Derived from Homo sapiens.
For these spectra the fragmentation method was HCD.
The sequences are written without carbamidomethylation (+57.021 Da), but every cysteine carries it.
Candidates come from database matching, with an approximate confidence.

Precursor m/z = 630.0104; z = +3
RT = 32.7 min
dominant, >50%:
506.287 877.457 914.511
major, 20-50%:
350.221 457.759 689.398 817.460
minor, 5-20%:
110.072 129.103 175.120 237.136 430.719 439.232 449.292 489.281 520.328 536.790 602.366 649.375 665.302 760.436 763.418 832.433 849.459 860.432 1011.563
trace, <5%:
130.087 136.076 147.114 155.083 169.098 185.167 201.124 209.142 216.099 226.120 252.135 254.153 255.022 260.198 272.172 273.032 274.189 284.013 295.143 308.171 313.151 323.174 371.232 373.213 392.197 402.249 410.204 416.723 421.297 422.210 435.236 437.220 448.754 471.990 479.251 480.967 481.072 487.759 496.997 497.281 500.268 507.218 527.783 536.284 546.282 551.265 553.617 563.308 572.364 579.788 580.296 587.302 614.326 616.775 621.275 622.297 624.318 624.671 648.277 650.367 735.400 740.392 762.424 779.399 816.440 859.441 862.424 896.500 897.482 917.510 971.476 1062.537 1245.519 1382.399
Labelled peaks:
110.072,Imm-H
155.083,internal-PG
175.120,y(1)
185.167,a(2)
201.124,internal-SI
209.142,internal-VH-CO
216.099,internal-SQ
226.120,internal-PGA
237.136,internal-VH
252.135,internal-PPG
274.189,y(2)
313.151,internal-PGAS
323.174,internal-PPGA
350.221,b(3)
402.249,y(3)
410.204,internal-PPGAS
421.297,a(4)
430.719,b(8)-NH3++
437.220,internal-HVAE
439.232,b(8)++
448.754,y(9)-H2O++
449.292,b(4)
457.759,y(9)++
479.251,b(9)-NH3++
487.759,b(9)++
489.281,y(4)
497.281,y(10)-H2O++
506.287,y(10)++
520.328,b(5)
536.284,b(10)++
563.308,y(11)++
602.366,y(5)
649.375,b(6)
689.398,y(6)
760.436,y(7)
763.418,b(7)
817.460,y(8)
849.459,a(8)
859.441,b(8)-H2O
860.432,b(8)-NH3
877.457,b(8)
896.500,y(9)-H2O
897.482,y(9)-NH3
914.511,y(9)
1011.563,y(10)
Call: IVHVAENNPPGASISQVR
Reliability: secure
Molecular formula: C81H134N26O26; Matched intensity: 84%; Protein match: Protocadherin gamma-B4 (PCDHGB4, Q9UN71); Protein positions: 456-473; Measured neutral mass: 1887.009 Da